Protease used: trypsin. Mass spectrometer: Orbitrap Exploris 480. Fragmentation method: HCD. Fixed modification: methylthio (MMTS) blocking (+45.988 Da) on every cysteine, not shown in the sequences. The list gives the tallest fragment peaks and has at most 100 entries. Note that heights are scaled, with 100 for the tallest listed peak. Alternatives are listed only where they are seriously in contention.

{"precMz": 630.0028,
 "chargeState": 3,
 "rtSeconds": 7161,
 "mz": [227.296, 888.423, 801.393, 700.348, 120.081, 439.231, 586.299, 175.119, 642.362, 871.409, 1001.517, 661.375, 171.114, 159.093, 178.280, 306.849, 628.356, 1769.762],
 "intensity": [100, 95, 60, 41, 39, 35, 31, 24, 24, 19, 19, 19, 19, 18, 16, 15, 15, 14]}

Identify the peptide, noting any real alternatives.
LGLQTFINLSTNFYTR - 99%

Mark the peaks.
ion	m/z
imm F	120.081
b2+	171.114
y1+	175.119
y3+	439.231
y4+	586.299
b6-H2O+	642.362
y5+	700.348
y6+	801.393
y7-NH3+	871.409
y7+	888.423
y8+	1001.517

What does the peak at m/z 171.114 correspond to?
m/z: 171.114 | Ion: b2+ | Description: the first 2 residues (LG), charge 1+

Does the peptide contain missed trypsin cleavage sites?
The peptide contains none.

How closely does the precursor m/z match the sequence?
Compared with the calculated m/z (630.0036), the error amounts to -1.3 ppm.

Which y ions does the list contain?
y1, y3, y4, y5, y6, y7 and y8.